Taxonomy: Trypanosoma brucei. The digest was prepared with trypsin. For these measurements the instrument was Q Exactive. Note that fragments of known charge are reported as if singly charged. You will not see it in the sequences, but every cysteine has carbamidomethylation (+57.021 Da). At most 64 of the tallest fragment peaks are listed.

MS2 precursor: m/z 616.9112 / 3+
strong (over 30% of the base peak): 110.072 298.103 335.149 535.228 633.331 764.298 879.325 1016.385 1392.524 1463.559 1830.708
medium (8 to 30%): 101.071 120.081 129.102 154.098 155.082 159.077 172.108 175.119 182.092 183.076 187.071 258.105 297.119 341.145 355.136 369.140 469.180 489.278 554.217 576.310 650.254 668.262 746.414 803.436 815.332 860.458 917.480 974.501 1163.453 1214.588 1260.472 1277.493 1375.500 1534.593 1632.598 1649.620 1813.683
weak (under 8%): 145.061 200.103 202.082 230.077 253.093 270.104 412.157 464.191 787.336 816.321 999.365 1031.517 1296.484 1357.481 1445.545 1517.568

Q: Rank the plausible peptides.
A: {"QADAAN[+0.9840]NFHDNDAECR": "very likely, 95%", "QADAANN[+0.9840]FHDNDAECR": "long shot, 5%"}
Positional isomers that this scan does not fully resolve.

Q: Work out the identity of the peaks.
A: 175.12 -> y1, 335.15 -> y2, 464.19 -> y3, 535.23 -> y4, 650.25 -> y5, 764.30 -> y6, 879.33 -> y7, 1016.39 -> y8, 1163.45 -> y9, 1277.49 -> y10, 1392.52 -> y11, 1463.56 -> y12, 1534.59 -> y13, 1649.62 -> y14, 200.10 -> b2, 999.37 -> y8-NH3, 1260.47 -> y10-NH3, 1375.50 -> y11-NH3, 1445.55 -> y12-H2O, 1517.57 -> y13-NH3, 1632.60 -> y14-NH3, 182.09 -> b2-H2O, 183.08 -> b2-NH3, 297.12 -> b3-H2O, 298.10 -> b3-NH3, 369.14 -> b4-NH3, 554.22 -> b6-H2O, 668.26 -> b7-H2O, 815.33 -> b8-H2O, 816.32 -> b8-NH3, 1296.48 -> b12-H2O, 101.07 -> a1, 172.11 -> a2, 159.08 -> int. AD-CO, 187.07 -> int. AD, 202.08 -> int. N[+0.9840]N-CO, 230.08 -> int. N[+0.9840]N, 253.09 -> int. HD, 110.07 -> immonium H, 120.08 -> immonium F

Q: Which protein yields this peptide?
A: Variant surface glycoprotein MITAT 1.2 (P26332), residues 199 to 214.

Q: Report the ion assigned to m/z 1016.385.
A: Identity of m/z 1016.385: y8 - the last 8 residues (HDNDAECR), charge 1+.

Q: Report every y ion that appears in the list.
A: y1, y2, y3, y4, y5, y6, y7, y8, y9, y10, y11, y12, y13 and y14.